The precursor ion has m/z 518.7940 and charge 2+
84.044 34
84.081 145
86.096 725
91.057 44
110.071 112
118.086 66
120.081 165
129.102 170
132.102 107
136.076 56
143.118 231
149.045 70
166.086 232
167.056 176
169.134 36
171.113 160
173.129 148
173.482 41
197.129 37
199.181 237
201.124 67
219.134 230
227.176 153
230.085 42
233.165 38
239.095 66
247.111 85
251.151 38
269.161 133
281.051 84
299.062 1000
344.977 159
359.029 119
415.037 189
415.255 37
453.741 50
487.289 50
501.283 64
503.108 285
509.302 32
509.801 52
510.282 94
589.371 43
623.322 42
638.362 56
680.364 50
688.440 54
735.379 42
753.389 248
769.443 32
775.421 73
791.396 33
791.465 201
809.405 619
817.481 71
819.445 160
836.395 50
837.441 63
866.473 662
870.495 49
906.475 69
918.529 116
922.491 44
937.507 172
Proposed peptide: AVLDQQIHL [confident, 99%]
Modified residues: none; Formula: C46H77N13O14; Error: +2.1 ppm; Matched intensity: 29%; Protein match: Tubulin epsilon and delta complex protein 2 (TEDC2, Q7L2K0)
Assignments: 132.10 = y1+ | 269.16 = y2+ | 638.36 = y5+ | 753.39 = y6+ | 866.47 = y7+ | 171.11 = b2+ | 251.15 = y2-H2O+ | 735.38 = y6-H2O+ | 143.12 = a2+ | 510.28 = p-NH3++ | 84.04 = immonium Q-NH3 | 86.10 = immonium L/I | 110.07 = immonium H
Further peaks fit a co-eluting peptide: VM[+15.9949]FKTPVSI (2+, m/z 519.29): 219.13 = y2+ | 247.11 = b2+ | 415.26 = y4+ | 623.32 = b5+ | 791.47 = y7+ | 819.45 = b7+ | 906.48 = b8+

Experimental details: Sample source (organism): Homo sapiens. Conditions of this sample: run type: fraction series; strain: SK-N-MC expressing HLA-A*02:01; material: cells; health: Ewing sarcoma; treatment: untreated; extract: HLA class I peptides (bb7.2 immunoprecipitation); fraction: 2. Sample preparation did not include digestion with a protease. The mass spectrometer used for acquisition was Orbitrap Fusion.